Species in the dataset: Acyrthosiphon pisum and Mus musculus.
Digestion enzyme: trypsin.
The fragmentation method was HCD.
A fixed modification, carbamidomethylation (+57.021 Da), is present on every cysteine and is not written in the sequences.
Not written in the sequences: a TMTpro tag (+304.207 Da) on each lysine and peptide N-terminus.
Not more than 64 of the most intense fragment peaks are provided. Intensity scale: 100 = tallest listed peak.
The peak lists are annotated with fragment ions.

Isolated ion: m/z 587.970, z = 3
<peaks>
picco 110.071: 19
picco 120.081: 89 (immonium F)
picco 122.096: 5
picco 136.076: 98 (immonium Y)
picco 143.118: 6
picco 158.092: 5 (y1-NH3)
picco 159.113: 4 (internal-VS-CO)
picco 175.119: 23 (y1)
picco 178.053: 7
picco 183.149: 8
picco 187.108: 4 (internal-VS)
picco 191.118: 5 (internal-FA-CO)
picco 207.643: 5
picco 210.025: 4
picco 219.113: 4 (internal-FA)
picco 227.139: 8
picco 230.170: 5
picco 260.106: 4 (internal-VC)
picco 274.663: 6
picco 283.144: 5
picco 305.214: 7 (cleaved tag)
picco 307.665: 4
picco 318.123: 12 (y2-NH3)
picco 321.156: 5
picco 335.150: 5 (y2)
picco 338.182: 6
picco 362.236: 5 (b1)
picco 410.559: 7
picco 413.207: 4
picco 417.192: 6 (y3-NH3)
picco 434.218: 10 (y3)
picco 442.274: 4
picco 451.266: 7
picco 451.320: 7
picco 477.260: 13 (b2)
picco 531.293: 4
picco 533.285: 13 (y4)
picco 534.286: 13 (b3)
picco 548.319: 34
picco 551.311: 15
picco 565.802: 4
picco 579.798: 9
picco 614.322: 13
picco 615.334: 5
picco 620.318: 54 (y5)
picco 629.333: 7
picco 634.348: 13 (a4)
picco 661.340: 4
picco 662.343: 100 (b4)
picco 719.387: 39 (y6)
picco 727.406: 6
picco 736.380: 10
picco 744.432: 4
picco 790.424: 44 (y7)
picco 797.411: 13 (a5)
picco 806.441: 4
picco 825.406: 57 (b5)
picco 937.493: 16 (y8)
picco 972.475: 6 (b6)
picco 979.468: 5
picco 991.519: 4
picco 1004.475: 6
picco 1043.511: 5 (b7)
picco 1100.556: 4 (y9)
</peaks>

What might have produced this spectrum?
1) GDGQYFAVSVVCR, probability 99%

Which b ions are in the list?
b1, b2, b3, b4, b5, b6 and b7.

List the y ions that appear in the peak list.
y1, y2, y3, y4, y5, y6, y7, y8 and y9.